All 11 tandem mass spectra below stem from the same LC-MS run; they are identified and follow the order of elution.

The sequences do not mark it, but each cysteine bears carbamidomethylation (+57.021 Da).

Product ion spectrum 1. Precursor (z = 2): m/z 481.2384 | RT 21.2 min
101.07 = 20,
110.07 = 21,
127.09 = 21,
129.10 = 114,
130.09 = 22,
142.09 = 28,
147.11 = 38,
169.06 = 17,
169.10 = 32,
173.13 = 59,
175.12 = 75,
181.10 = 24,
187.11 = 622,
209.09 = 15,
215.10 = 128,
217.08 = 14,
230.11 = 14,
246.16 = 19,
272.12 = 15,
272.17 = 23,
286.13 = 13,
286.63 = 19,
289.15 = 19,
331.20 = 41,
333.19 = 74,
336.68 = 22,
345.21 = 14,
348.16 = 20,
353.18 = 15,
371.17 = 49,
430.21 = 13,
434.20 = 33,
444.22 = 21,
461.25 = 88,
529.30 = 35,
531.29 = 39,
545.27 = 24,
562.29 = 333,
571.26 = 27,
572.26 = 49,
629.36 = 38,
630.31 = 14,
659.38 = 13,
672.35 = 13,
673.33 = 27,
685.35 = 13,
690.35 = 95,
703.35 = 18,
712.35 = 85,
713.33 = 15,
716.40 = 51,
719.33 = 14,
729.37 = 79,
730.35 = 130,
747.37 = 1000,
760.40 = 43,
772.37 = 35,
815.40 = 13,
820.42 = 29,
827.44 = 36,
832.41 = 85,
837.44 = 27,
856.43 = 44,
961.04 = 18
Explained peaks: 175.12: y_1 | 246.16: y_2 | 333.19: y_3 | 461.25: y_4 | 562.29: y_5 | 690.35: y_6 | 747.37: y_7 | 215.10: b_2 | 272.12: b_3 | 444.22: y_4-NH3 | 545.27: y_5-NH3 | 672.35: y_6-H2O | 673.33: y_6-NH3 | 336.68: y_6-H2O(2+) | 729.37: y_7-H2O | 730.35: y_7-NH3 | 187.11: a_2 | 230.11: int QT | 101.07: Imm-Q
Matches: {"DVGQTQSAR": "99%"}
Modifications: none
Formula: C37H64N14O16
Mass error: -0.2 ppm
Residues the ladder does not order: D1-V2

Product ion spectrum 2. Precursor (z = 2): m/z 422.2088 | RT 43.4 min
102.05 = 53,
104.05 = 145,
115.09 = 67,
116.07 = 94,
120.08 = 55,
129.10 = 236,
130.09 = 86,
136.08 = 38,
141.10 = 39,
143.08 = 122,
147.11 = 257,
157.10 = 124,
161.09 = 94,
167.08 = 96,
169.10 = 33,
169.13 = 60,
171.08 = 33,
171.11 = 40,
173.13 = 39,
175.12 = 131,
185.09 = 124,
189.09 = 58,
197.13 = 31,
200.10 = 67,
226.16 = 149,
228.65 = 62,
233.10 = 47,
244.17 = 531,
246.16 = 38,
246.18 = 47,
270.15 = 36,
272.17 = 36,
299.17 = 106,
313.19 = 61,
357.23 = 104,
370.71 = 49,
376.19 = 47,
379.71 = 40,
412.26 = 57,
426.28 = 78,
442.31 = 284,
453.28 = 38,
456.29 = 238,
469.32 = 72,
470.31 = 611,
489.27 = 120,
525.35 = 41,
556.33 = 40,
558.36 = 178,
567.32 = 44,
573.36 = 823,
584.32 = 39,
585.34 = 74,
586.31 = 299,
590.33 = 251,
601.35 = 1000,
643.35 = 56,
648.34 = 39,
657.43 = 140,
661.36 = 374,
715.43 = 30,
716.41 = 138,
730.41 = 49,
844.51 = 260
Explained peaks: 175.12: y_1 | 586.31: y_4 | 143.08: b_2 | 115.09: a_2
Matches: {"AADPWQR": "85%", "something else": "15%"}
Modifications: none
Formula: C37H54N12O11
Mass error: -0.5 ppm
Residues the ladder does not order: P4-Q6

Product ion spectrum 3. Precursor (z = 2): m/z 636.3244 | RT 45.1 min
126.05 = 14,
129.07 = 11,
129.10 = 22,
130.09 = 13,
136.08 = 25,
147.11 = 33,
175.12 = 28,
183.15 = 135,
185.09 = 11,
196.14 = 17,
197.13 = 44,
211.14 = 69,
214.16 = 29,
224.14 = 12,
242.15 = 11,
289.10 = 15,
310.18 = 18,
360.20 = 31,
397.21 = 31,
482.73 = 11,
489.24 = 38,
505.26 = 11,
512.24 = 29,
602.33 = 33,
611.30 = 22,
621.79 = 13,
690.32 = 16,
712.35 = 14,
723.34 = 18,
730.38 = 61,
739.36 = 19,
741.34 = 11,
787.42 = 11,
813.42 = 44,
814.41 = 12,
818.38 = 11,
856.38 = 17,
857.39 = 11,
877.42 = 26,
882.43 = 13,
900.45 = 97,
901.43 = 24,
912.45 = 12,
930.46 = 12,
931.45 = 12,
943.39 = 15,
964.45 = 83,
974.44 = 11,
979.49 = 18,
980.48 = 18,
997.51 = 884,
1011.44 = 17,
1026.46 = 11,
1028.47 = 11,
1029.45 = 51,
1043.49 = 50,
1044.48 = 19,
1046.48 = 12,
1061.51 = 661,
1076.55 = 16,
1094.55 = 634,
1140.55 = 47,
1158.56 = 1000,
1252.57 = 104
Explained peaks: 175.12: y_1 | 360.20: y_3 | 489.24: y_4 | 602.33: y_5 | 730.38: y_6 | 877.42: y_7 | 964.45: y_8 | 482.73: y_8(2+) | 1061.51: y_9 | 1158.56: y_10 | 211.14: b_2 | 912.45: b_8 | 813.42: y_7-CH4SO | 997.51: y_9-CH4SO | 1043.49: y_9-H2O | 1044.48: y_9-NH3 | 1094.55: y_10-CH4SO | 1140.55: y_10-H2O | 183.15: a_2 | 185.09: int PS | 214.16: int QL-CO | 242.15: int QL
Matches: {"LPPSM[Oxidation]QLENAR": "99%"}
Modifications: oxidation on M5
Formula: C53H90N16O18S
Mass error: +0.2 ppm
Residues the ladder does not order: N9-A10

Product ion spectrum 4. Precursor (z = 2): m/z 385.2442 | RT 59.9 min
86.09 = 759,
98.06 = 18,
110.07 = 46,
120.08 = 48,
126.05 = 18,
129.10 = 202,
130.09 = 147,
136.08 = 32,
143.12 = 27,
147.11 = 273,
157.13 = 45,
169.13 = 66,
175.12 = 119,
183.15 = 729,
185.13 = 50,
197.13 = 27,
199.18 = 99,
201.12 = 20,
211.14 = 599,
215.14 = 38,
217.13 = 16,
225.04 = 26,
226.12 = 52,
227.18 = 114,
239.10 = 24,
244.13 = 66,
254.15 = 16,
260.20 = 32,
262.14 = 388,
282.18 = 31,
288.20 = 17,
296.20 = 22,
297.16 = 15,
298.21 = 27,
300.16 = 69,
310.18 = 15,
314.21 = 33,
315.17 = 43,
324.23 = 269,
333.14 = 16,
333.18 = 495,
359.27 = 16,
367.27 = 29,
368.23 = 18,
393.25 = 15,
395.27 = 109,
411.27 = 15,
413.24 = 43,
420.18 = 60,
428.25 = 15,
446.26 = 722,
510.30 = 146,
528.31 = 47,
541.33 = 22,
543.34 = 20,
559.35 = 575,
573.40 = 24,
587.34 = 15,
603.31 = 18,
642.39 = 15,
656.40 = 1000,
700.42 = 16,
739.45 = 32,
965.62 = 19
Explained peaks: 147.11: y_1 | 262.14: y_2 | 333.18: y_3 | 446.26: y_4 | 559.35: y_5 | 656.40: y_6 | 211.14: b_2 | 324.23: b_3 | 129.10: y_1-H2O | 130.09: y_1-NH3 | 244.13: y_2-H2O | 315.17: y_3-H2O | 428.25: y_4-H2O | 541.33: y_5-H2O | 183.15: a_2 | 157.13: int LA-CO | 185.13: int LA | 199.18: int LL-CO | 227.18: int LL | 298.21: int LLA | 300.16: int LAD | 395.27: int PLLA | 413.24: int LLAD | 510.30: int PLLAD
Matches: {"IPLLADK": "99%"}
Modifications: none
Formula: C36H64N8O10
Mass error: -0.9 ppm
Residues the ladder does not order: none

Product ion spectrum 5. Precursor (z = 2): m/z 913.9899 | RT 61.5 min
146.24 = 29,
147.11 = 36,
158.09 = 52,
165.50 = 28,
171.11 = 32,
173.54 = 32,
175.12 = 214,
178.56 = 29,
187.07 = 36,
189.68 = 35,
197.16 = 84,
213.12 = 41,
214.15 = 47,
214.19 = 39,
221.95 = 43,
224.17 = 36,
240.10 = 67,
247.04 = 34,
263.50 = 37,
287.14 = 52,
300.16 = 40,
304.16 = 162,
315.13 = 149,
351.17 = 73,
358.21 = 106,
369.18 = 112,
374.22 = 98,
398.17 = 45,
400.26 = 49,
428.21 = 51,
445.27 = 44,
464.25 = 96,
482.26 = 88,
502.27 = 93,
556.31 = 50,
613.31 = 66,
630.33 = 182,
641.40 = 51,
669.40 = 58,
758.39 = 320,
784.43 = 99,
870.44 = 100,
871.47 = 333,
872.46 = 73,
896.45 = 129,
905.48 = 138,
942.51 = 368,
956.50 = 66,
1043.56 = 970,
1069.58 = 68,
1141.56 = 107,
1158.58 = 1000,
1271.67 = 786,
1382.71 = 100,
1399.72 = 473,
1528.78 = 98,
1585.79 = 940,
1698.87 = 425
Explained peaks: 175.12: y_1 | 374.22: y_3 | 502.27: y_4 | 630.33: y_5 | 758.39: y_6 | 871.47: y_7 | 942.51: y_8 | 1043.56: y_9 | 1158.58: y_10 | 1271.67: y_11 | 1399.72: y_12 | 1528.78: y_13 | 1585.79: y_14 | 1698.87: y_15 | 556.31: b_5 | 669.40: b_6 | 784.43: b_7 | 956.50: b_9 | 1069.58: b_10 | 158.09: y_1-NH3 | 613.31: y_5-NH3 | 1141.56: y_10-NH3 | 1382.71: y_12-NH3 | 224.17: b_2-H2O | 214.19: a_2 | 905.48: precursor-NH3(2+) | 171.11: int LG | 187.07: int GE | 300.16: int LGE | 315.13: int GEQ
Matches: {"KLGEQLDTALQQQQAR": "99%"}
Modifications: none
Formula: C76H131N25O27
Mass error: +0.3 ppm
Residues the ladder does not order: Q14-A15

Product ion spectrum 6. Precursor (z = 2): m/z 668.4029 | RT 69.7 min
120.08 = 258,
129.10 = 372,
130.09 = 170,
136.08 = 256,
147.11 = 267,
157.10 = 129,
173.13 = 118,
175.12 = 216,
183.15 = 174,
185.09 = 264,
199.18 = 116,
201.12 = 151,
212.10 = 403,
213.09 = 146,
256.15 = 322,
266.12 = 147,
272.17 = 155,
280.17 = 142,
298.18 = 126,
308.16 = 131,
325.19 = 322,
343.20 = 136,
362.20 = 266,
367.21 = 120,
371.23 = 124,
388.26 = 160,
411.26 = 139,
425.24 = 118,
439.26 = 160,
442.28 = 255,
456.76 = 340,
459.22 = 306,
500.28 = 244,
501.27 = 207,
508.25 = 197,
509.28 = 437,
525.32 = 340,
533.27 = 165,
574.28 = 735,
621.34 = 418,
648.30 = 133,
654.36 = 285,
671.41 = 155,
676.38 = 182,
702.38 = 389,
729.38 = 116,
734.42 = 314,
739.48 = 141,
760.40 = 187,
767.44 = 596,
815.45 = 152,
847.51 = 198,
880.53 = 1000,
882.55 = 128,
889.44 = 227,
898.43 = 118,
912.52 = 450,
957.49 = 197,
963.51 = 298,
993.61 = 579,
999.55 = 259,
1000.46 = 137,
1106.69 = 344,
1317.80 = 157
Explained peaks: 147.11: y_1 | 388.26: y_3 | 525.32: y_4 | 654.36: y_5 | 767.44: y_6 | 880.53: y_7 | 993.61: y_8 | 1106.69: y_9 | 343.20: b_3 | 129.10: y_1-H2O | 130.09: y_1-NH3 | 371.23: y_3-NH3 | 212.10: b_2-H2O | 213.09: b_2-NH3 | 325.19: b_3-H2O | 439.26: b_4-NH3 | 508.25: int LEHQ
Matches: {"QTIILLEHQLK": "99%"}
Modifications: none
Formula: C61H106N16O17
Mass error: -0.7 ppm
Residues the ladder does not order: Q1-T2, Q9-L10

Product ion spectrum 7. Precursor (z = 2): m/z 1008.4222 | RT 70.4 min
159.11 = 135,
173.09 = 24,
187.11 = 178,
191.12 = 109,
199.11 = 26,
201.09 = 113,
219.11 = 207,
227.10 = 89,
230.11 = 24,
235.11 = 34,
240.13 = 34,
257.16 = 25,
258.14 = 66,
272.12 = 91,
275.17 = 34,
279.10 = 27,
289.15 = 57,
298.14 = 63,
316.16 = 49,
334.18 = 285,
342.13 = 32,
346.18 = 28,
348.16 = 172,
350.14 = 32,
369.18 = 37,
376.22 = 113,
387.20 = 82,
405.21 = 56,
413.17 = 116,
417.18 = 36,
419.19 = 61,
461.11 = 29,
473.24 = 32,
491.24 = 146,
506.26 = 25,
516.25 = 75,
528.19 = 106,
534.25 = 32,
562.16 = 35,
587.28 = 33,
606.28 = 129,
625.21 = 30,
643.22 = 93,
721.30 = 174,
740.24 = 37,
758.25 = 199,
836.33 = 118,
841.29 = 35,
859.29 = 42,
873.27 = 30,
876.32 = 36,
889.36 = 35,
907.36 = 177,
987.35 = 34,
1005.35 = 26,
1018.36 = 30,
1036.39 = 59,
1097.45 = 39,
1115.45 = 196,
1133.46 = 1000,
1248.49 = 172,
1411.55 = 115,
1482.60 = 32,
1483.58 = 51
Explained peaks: 275.17: y_2 | 376.22: y_3 | 491.24: y_4 | 606.28: y_5 | 721.30: y_6 | 836.33: y_7 | 907.36: y_8 | 1133.46: y_10 | 1248.49: y_11 | 1411.55: y_12 | 187.11: b_2 | 334.18: b_3 | 405.21: b_4 | 534.25: b_5 | 257.16: y_2-H2O | 258.14: y_2-NH3 | 473.24: y_4-H2O | 1115.45: y_10-H2O | 316.16: b_3-H2O | 387.20: b_4-H2O | 516.25: b_5-H2O | 587.28: b_6-H2O | 506.26: a_5 | 173.09: int AE-CO | 191.12: int FA-CO | 199.11: int PE-CO | 201.09: int AE | 219.11: int FA | 227.10: int PE | 230.11: int TQ | 235.11: int AY | 272.12: int AEA | 279.10: int YD | 298.14: int PEA | 342.13: int DPE | 348.16: int FAE | 350.14: int AYD | 413.17: int DPEA | 419.19: int FAEA | 461.11: int DDDD | 528.19: int PEADD | 643.22: int PEADDD
Matches: {"SVFAEAYDPEADDDDTQK": "99%"}
Modifications: none
Formula: C85H122N20O37
Mass error: +0.9 ppm
Residues the ladder does not order: S1-V2, P9-E10, Q17-K18

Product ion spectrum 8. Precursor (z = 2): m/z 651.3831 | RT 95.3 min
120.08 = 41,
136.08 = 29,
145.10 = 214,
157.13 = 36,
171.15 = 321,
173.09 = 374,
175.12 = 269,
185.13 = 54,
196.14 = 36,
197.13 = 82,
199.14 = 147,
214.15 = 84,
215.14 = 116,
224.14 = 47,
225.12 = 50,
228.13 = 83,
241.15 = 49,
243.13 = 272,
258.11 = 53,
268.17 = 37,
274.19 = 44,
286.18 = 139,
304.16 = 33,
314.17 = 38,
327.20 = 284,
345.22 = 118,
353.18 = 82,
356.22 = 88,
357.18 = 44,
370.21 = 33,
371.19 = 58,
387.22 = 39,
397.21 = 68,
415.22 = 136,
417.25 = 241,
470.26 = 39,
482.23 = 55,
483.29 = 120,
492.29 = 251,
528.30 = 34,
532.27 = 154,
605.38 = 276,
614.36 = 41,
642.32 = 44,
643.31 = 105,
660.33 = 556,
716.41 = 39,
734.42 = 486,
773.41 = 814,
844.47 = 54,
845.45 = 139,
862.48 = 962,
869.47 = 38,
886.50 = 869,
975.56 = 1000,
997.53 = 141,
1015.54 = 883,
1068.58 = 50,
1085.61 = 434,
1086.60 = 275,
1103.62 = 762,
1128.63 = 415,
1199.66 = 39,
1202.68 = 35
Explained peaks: 175.12: y_1 | 274.19: y_2 | 345.22: y_3 | 492.29: y_4 | 605.38: y_5 | 734.42: y_6 | 862.48: y_7 | 975.56: y_8 | 1103.62: y_9 | 1202.68: y_10 | 199.14: b_2 | 327.20: b_3 | 716.41: y_6-H2O | 844.47: y_7-H2O | 845.45: y_7-NH3 | 1085.61: y_9-H2O | 1086.60: y_9-NH3 | 171.15: a_2 | 215.14: int EL-CO | 225.12: int EL-H2O | 228.13: int VQ | 243.13: int EL | 258.11: int QE | 353.18: int LQE-H2O | 370.21: int QLQ | 371.19: int LQE | 120.08: Imm-F
Matches: {"VVQLQELFAVR": "99%"}
Modifications: none
Formula: C60H100N16O16
Mass error: +1.0 ppm
Residues the ladder does not order: none

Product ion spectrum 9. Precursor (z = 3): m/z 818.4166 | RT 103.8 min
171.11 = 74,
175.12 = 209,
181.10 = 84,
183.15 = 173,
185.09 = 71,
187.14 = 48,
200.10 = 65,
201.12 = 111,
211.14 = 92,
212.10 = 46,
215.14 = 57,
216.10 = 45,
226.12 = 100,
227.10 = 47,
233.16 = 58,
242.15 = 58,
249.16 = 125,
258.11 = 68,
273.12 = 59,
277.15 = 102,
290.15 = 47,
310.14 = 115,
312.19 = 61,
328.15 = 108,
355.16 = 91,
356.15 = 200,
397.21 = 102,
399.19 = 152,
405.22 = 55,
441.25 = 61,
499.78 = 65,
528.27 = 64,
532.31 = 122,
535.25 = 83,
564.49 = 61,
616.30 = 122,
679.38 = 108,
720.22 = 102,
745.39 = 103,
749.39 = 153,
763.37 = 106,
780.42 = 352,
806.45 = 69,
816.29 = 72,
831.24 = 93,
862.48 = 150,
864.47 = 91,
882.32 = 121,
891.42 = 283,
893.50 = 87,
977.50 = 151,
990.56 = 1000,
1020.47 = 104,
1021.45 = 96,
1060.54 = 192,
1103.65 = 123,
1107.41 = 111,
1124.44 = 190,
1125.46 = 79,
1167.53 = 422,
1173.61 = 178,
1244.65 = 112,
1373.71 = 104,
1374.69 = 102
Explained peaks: 532.31: y_5 | 679.38: y_6 | 780.42: y_7 | 893.50: y_8 | 990.56: y_9 | 1103.65: y_10 | 277.15: b_2 | 405.22: b_3 | 882.32: b_7 | 1124.44: b_9 | 1107.41: b_9-NH3 | 249.16: a_2 | 312.19: int PIT
Matches: {"YLQSDCDNQLIIPITFSQAVK": "99%"}
Modifications: only the fixed ones
Formula: C109H173N27O35S
Mass error: -1.2 ppm
Residues the ladder does not order: Y1-L2, S4-D7, N8-Q9, S17-K21

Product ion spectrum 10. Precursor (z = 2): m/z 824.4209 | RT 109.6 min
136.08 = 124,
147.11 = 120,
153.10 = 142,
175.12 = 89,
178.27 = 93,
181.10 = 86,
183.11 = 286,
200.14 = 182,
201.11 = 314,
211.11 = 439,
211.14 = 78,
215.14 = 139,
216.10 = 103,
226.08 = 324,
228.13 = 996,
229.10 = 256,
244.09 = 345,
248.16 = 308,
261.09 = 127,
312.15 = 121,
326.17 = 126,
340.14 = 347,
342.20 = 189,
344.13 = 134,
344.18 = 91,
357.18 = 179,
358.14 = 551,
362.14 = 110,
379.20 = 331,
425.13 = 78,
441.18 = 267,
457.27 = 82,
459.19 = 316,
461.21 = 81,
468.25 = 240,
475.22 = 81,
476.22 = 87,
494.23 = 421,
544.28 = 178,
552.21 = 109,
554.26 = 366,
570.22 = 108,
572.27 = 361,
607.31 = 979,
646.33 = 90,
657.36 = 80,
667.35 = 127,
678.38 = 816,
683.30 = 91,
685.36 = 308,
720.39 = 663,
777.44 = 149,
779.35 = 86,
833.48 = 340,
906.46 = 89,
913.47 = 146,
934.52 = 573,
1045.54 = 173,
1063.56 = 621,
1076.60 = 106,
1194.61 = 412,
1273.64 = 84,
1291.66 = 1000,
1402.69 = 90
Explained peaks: 147.11: y_1 | 248.16: y_2 | 379.20: y_3 | 494.23: y_4 | 607.31: y_5 | 720.39: y_6 | 833.48: y_7 | 934.52: y_8 | 1063.56: y_9 | 1194.61: y_10 | 1291.66: y_11 | 646.33: y_11(2+) | 228.13: b_2 | 357.18: b_3 | 476.22: y_4-H2O | 1273.64: y_11-H2O | 1402.69: y_12-H2O | 211.11: b_2-NH3 | 200.14: a_2 | 201.11: int PM-CO | 215.14: int TL | 229.10: int PM | 261.09: int ME | 326.17: int ETL-H2O | 342.20: int ILD | 344.13: int MET-H2O | 344.18: int ETL | 358.14: int EPM | 362.14: int MET | 457.27: int ETLI | 459.19: int PMET | 461.21: int LDMT | 572.27: int PMETL | 685.36: int PMETLI
Matches: {"LNEPMETLILDMTK": "99%"}
Modifications: none
Formula: C71H122N16O24S2
Mass error: +0.8 ppm
Residues the ladder does not order: L1-N2
Probably mixed in: ENESLWLVPISFSK (2+, m/z 824.93): 244.09: b_2 | 468.25: y_4 | 678.38: y_6 | 777.44: y_7 | 1076.60: y_9

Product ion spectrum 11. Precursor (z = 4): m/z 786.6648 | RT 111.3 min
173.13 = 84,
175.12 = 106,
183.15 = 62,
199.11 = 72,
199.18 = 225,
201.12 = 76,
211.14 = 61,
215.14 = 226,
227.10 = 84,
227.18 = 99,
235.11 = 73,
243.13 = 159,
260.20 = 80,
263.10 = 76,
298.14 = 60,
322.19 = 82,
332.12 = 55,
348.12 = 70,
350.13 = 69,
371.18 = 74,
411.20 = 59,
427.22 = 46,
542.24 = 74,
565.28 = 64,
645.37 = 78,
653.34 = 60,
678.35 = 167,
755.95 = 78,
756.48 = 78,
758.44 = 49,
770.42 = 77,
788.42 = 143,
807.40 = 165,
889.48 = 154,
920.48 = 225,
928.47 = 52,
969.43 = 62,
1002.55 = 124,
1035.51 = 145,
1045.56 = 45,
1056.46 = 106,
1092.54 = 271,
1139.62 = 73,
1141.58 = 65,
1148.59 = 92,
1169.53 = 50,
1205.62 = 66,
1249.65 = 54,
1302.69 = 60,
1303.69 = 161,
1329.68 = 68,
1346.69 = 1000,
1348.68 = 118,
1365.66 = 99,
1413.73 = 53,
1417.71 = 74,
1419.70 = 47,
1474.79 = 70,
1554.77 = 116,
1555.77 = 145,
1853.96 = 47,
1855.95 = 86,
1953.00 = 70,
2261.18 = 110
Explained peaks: 175.12: y_1 | 645.37: y_6 | 758.44: y_7 | 889.48: y_8 | 1139.62: y_10 | 1302.69: y_11 | 1417.71: y_12 | 1554.77: y_13 | 1953.00: y_16 | 227.18: b_2 | 1419.70: b_26-H2O(2+) | 199.18: a_2 | 1555.77: y_13+i
Matches: {"LIADSPETGPPLVWLHDYHLMLAANTIR": "90%"}
Modifications: none
Formula: C144H223N37O40S
Mass error: +0.9 ppm
Residues the ladder does not order: A3-L12, V13-L15, H19-L20, A23-I27
Probably mixed in: IEFDSYMKPTLDLELNEFR (3+, m/z 787.39): 243.13: b_2 | 322.19: y_2 | 678.35: y_5 | 920.48: y_7 | 1035.51: y_8 | 1148.59: y_9 | 1346.69: y_11

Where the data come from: The sample: organism: Cuerna striata; material: spermatostyles (pooled from several males); extract: SDS-PAGE gel slice, in-gel tryptic digest; fraction: gel slice 2. Peptides were produced with trypsin as the protease. The mass spectrometer used for acquisition was Orbitrap Fusion Lumos.